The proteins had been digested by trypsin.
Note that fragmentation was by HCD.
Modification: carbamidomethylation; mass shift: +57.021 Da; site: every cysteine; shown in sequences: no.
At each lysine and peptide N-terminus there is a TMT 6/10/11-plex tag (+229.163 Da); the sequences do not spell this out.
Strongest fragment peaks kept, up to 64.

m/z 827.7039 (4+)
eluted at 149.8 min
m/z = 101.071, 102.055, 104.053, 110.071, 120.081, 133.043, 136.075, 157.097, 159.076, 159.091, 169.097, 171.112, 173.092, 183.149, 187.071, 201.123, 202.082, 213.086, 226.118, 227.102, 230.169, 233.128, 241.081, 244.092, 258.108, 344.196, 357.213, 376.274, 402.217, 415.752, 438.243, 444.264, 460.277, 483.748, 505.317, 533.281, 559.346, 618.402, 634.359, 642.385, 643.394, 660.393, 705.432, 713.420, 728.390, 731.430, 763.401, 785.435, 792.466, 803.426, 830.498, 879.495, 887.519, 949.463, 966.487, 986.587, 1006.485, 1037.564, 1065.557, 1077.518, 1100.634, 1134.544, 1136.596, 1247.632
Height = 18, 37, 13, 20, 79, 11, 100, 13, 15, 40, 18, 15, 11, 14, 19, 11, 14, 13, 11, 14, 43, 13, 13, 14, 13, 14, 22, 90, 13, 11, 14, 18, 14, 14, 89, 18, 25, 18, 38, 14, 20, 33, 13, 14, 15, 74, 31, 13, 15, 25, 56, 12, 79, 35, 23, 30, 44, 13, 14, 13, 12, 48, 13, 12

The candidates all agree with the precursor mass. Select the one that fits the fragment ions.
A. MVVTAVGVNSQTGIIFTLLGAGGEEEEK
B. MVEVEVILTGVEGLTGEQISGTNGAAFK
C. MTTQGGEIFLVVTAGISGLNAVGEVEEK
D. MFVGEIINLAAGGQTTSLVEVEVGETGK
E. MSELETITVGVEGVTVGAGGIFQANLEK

A, sequence MVVTAVGVNSQTGIIFTLLGAGGEEEEK.

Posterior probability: 0.99
Identified fragments: Imm-Q = 101.071, Imm-E = 102.055, Imm-M = 104.053, Imm-F = 120.081, internal VG = 157.097, internal TG = 159.076, internal AV = 171.112, internal TA = 173.092, internal GE = 187.071, internal VT = 201.123, internal NS = 202.082, intact tag = 230.169, internal GGE = 244.092, y1 = 376.274, b2 = 460.277, y2 = 505.317, b3 = 559.346, y3 = 634.359, b4-H2O = 642.385, b4 = 660.393, b5-H2O = 713.420, b5 = 731.430, y4 = 763.401, b6 = 830.498, b7 = 887.519, y6 = 949.463, b8 = 986.587, y7 = 1006.485, y8 = 1077.518, b9 = 1100.634, y9 = 1134.544, y10 = 1247.632